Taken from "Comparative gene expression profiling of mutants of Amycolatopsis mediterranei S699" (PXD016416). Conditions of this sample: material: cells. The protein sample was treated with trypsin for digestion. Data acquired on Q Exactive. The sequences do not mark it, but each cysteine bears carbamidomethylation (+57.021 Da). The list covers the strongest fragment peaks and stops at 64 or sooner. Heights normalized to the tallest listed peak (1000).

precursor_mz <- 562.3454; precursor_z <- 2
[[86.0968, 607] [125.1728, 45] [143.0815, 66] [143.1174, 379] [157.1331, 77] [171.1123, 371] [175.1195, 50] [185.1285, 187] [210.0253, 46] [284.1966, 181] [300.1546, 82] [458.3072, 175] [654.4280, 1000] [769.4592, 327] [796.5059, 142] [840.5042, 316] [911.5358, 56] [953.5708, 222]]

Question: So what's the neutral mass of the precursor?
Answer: The neutral mass is 1122.676 Da, from (m/z − 1.00728) × 2.

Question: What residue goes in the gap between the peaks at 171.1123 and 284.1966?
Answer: Here the gap is 113.0843, a match for leucine or isoleucine (L/I) with its residue mass of 113.0841.

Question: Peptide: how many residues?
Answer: The peptide has 11 residues.

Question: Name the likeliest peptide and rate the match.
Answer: AVLADPVGLLR - 99%

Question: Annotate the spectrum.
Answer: 86.0968 = imm L/I, 143.1174 = a2, 157.1331 = internal LA-CO, 171.1123 = b2, 175.1195 = y1, 185.1285 = internal LA, 284.1966 = b3, 300.1546 = internal LAD, 458.3072 = y4, 654.4280 = y6, 769.4592 = y7, 840.5042 = y8, 953.5708 = y9

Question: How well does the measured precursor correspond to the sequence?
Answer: The theoretical m/z is 562.3453, which gives an error of +0.1 ppm.

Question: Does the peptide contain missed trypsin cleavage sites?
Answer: Missed sites: 0.

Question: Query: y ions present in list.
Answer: y1, y4, y6, y7, y8 and y9.